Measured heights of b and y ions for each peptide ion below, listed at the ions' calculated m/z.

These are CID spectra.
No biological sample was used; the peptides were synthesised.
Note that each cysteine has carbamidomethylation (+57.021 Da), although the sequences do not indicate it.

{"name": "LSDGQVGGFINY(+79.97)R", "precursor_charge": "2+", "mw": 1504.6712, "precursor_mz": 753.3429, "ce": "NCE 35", "ms2": [[316.150,0.020,"b3"],[373.172,0.020,"b4"],[418.149,0.060,"y2"],[501.230,0.050,"b5"],[503.231,0.040,"y8^2"],[532.192,0.240,"y3"],[595.771,0.050,"y10^2"],[600.299,0.170,"b6"],[645.276,0.210,"y4"],[653.285,0.210,"y11^2"],[657.320,0.060,"b7"],[696.801,0.090,"y12^2"],[714.342,0.070,"b8"],[792.344,0.090,"y5"],[849.365,0.230,"y6"],[861.410,0.060,"b9"],[906.387,1.000,"y7"],[974.494,0.090,"b10"],[1005.455,0.380,"y8"],[1088.537,0.030,"b11"],[1190.535,0.040,"y10"],[1305.562,0.020,"y11"],[1331.567,0.030,"b12"]]}

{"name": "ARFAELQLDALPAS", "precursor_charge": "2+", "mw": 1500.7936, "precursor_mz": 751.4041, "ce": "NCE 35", "ms2": [[274.140,0.260,"y3"],[387.224,0.040,"y4"],[558.296,0.070,"b10^2"],[573.288,0.010,"y6"],[575.294,0.030,"b5"],[614.838,0.170,"b11^2"],[663.364,0.070,"b12^2"],[686.372,0.030,"y7"],[688.378,0.040,"b6"],[698.883,0.210,"b13^2"],[814.430,0.020,"y8"],[816.436,0.050,"b7"],[927.515,0.020,"y9"],[929.520,0.060,"b8"],[1044.547,0.040,"b9"],[1115.584,0.110,"b10"],[1228.668,1.000,"b11"]]}

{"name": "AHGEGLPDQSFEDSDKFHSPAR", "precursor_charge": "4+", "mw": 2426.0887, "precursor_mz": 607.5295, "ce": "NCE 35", "ms2": [[209.103,0.130,"b2"],[266.125,0.037,"b3"],[284.154,0.037,"y5^2"],[331.666,0.019,"b7^2"],[343.209,0.074,"y3"],[357.688,0.074,"y6^2"],[387.188,0.037,"y10^3"],[389.180,0.444,"b8^2"],[395.167,0.056,"b4"],[421.735,0.130,"y7^2"],[430.241,0.148,"y4"],[452.189,0.056,"b5"],[453.209,0.074,"b9^2"],[479.249,0.259,"y8^2"],[496.725,0.130,"b10^2"],[508.236,0.204,"y13^3"],[522.765,0.130,"y9^2"],[550.922,0.241,"y14^3"],[565.273,1.000,"b6"],[567.300,0.130,"y5"],[570.259,0.111,"b11^2"],[580.278,0.296,"y10^2"],[589.264,0.481,"y15^3"],[620.939,0.056,"b17^3"],[621.615,0.852,"y16^3"],[634.781,0.037,"b12^2"],[644.799,0.648,"y11^2"],[659.310,0.037,"y17^3"],[662.326,0.019,"b7"],[666.626,0.111,"b18^3"],[678.317,0.148,"y18^3"],[692.294,0.056,"b13^2"],[695.636,0.130,"b19^3"],[714.368,0.130,"y6"],[718.334,0.889,"y12^2"],[721.331,0.056,"y19^3"],[727.987,0.074,"b20^3"],[735.810,0.074,"b14^2"],[740.338,0.778,"y20^3"],[751.666,0.056,"b21^3"],[761.850,1.000,"y13^2"],[777.353,0.185,"b8"],[786.024,0.037,"y21^3"],[793.324,0.093,"b15^2"],[825.879,0.204,"y14^2"],[842.463,0.037,"y7"],[857.371,0.037,"b16^2"],[883.392,0.222,"y15^2"],[905.411,0.093,"b9"],[930.905,0.037,"b17^2"],[931.919,0.722,"y16^2"],[957.490,0.019,"y8"],[992.443,0.074,"b10"],[1016.972,0.056,"y18^2"]]}

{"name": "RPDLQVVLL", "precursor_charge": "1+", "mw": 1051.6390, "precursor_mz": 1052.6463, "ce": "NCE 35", "ms2": [[369.188,0.660,"b3"],[482.272,0.220,"b4"],[610.331,0.220,"b5"],[709.399,0.340,"b6"],[808.468,0.620,"b7"],[896.545,0.080,"y8"],[921.552,1.000,"b8"]]}